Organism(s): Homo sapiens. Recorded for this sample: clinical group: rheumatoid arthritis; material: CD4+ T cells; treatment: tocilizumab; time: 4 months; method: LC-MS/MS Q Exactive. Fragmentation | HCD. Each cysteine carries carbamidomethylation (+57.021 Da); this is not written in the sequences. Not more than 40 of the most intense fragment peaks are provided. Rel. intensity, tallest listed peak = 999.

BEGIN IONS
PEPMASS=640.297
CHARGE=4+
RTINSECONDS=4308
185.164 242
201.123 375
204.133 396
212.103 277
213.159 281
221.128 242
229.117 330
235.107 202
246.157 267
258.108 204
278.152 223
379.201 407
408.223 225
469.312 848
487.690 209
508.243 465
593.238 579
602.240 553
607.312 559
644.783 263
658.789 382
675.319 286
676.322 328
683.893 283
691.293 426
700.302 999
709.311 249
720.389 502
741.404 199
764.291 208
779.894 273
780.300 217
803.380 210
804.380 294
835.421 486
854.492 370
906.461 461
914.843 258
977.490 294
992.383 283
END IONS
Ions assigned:
y2 +MK: 278.152
y3 +T: 379.201
y4 +E: 508.243
y5 +V: 607.312
y6 +L: 720.389
y7 +D: 835.421
y8 +A: 906.461
y9 +A: 977.490
b7: 780.300
b9 +PD: 992.383
b11 2+ +PN: 602.240
b12 2+ +L: 658.789
b13 2+ +T: 709.311
b9-H2O 2+: 487.690
b11-H2O 2+: 593.238
b13-H2O 2+: 700.302
internal LV-CO: 185.164
internal DL-CO: 201.123
internal PN: 212.103
internal LV: 213.159
internal DL: 229.117
internal YA: 235.107
internal AAD: 258.108
Best match: EDFGGHHPDPNLTYAADLVETMK at M+1 (90%)
PTMs: none
Calculated monoisotopic mass: 2556.1591 Da
From protein: Phosphoglucomutase-1 (PGM1, P36871)
Location: 255-277
Protein's organism: Homo sapiens
Precursor neutral mass: 2557.159 Da (M+1 peak)